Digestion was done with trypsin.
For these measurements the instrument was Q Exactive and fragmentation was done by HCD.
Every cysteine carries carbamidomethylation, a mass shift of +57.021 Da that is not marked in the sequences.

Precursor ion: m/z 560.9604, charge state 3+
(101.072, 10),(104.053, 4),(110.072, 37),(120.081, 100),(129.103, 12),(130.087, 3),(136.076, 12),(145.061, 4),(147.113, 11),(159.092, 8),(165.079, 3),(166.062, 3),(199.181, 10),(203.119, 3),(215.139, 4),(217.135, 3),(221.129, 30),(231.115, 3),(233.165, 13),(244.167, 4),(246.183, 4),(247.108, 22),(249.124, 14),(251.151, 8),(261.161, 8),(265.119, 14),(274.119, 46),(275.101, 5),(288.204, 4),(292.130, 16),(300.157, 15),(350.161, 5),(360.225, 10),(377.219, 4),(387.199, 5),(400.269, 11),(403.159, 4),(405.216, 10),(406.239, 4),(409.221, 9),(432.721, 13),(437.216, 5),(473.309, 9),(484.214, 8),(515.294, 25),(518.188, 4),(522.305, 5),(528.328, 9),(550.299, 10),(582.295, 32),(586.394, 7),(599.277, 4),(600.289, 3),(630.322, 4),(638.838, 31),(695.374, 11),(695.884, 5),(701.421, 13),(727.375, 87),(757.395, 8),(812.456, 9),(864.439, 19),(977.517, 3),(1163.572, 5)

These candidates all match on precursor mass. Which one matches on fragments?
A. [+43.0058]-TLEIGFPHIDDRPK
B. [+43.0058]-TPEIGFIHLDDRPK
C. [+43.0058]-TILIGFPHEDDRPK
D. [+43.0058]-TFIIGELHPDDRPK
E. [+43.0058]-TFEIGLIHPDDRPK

Candidate D. Matches (b and y ions) = 7 for A, 6 for B, 7 for C, 15 for D and 12 for E.

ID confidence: high
Fragment annotation: 147.113 = y1, 244.167 = y2, 400.269 = y3, 515.294 = y4, 630.322 = y5, 727.375 = y6, 864.439 = y7, 432.721 = y7++, 977.517 = y8, 582.295 = y10++, 638.838 = y11++, 695.374 = y12++, 145.061 = b1, 292.130 = b2, 405.216 = b3, 129.103 = y1-H2O, 130.087 = y1-NH3, 274.119 = b2-H2O, 377.219 = a3, 233.165 = int. FI-CO, 251.151 = int. LH, 261.161 = int. FI, 300.157 = int. IGE, 437.216 = int. GELH, 484.214 = int. PDDR, 110.072 = Imm-H, 120.081 = Imm-F